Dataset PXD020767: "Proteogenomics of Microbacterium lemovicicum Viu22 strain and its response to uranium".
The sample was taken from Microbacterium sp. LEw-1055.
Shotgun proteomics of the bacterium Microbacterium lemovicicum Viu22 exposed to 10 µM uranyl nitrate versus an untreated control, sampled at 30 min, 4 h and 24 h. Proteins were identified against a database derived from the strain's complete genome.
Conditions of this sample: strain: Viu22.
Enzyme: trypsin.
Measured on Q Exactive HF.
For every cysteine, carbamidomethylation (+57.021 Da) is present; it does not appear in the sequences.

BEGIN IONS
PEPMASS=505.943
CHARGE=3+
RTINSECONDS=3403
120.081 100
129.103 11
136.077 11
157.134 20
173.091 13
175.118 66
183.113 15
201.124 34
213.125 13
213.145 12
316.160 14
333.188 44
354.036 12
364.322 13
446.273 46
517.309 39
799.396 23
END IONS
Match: LDAERVDVTALASR
Match probability: 0.90
Modifications: none
Bonds covered: 5 of 13
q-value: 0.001
Precursor neutral mass: 1514.807 Da
Marked peaks: y1 +R (175.12) | y3 +AS (333.19) | y4 +L (446.27) | y5 +A (517.31) | b7 (799.40) | y3-NH3 (316.16) | a2 (201.12) | internal TA (173.09)